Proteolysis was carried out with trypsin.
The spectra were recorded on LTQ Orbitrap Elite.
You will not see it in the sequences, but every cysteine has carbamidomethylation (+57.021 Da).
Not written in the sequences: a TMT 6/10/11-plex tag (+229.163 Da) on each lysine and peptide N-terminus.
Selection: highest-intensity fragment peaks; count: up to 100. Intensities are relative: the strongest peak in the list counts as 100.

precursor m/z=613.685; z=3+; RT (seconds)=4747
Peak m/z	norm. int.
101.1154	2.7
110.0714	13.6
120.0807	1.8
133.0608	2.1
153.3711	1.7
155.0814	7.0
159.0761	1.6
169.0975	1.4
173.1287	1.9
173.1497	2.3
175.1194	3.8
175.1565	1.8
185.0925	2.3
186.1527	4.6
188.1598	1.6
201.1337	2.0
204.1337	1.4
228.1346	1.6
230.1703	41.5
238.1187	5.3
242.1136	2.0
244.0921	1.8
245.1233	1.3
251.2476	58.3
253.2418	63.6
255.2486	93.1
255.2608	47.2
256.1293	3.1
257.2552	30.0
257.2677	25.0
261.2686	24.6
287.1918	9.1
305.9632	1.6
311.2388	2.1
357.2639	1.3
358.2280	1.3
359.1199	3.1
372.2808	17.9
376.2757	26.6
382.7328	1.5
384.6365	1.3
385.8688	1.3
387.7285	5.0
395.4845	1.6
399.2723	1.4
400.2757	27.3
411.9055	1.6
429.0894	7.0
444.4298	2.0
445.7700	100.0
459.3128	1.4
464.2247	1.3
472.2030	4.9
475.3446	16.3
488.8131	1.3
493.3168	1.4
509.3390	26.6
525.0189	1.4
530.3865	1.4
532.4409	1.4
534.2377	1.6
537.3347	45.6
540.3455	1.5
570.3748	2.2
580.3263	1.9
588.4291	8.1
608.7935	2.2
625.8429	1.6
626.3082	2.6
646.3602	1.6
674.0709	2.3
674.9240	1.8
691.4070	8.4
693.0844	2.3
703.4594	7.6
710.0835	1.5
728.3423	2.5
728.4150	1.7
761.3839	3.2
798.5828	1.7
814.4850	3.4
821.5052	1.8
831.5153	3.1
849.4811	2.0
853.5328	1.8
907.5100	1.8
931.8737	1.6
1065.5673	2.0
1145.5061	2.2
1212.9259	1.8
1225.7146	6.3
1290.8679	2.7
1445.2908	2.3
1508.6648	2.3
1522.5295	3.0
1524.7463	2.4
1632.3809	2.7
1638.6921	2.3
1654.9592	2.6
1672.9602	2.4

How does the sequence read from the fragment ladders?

A neutral mass of 1838.033 Da follows from the precursor at m/z 613.685 with charge 3+.

In the y series, reading runs from the C-terminus and begins at water plus a proton (19.018):
y1 376.2757: +357.2579 = K(+229.16)
y2 475.3446: +99.0689 = V
y3 588.4291: +113.0845 = L/I
y4 703.4594: +115.0303 = D
y5 831.5153: +128.0559 = Q
End of the y ladder to MH+: 1007.53 = unidentified residues

b series, N-terminal residue first, counted from a proton (1.007):
b1 287.1918: +286.1845 = G with the terminal +229.16
b2 400.2757: +113.0839 = L/I
b3 537.3347: +137.0590 = H
b5 691.4070: +154.0723 = a mass that would fit G + P

The complement of y 831.5153 lies 317.13 from b 691.4070: a mass that would fit M + W

These singly charged ions give only part of the sequence: GLH{154.0723}{317.13}QDLVK. Read L as L or I.

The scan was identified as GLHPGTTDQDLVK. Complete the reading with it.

PG weighs 154.074, for the gap of 154.0723.
TTD weighs 317.122, for the gap of 317.13.
Total: 1838.030 Da calculated, 1838.033 Da from the precursor.

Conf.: near certain
Matched peaks: {"b3+": 537.3347, "cleaved tag": 230.1703, "b2+": 400.2757, "a3+": 509.3390, "y1+": 376.2757, "a2+": 372.2808, "y2+": 475.3446, "immonium H": 110.0714, "b1+": 287.1918, "b5+": 691.4070, "y3+": 588.4291, "y4+": 703.4594, "internal PGT-H2O": 238.1187, "b6-H2O++": 387.7285, "internal DQDL": 472.2030, "y5-NH3+": 814.4850, "y5+": 831.5153, "internal DQD": 359.1199, "internal PGT": 256.1293, "b10++": 626.3082}